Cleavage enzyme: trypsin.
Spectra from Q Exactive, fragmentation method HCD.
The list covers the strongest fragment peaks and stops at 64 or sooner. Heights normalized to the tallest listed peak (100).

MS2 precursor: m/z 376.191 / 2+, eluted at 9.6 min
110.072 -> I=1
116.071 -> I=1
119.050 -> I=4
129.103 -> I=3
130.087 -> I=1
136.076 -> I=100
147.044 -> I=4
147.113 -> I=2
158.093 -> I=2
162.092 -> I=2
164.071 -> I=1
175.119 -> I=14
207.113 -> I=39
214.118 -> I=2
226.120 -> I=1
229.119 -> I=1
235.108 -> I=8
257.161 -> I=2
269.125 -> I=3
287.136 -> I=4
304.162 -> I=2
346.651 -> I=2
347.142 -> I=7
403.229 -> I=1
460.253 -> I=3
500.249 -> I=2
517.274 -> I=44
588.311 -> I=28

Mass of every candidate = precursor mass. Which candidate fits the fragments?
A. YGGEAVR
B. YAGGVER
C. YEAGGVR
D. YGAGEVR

YAGGVER, choice B.

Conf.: 0.99
Ion assignments: 175.119 (y1), 304.162 (y2), 403.229 (y3), 460.253 (y4), 517.274 (y5), 588.311 (y6), 235.108 (b2), 158.093 (y1-NH3), 287.136 (y2-NH3), 500.249 (y5-NH3), 207.113 (a2), 214.118 (int(GGV)), 229.119 (int(VE)), 136.076 (immonium Y)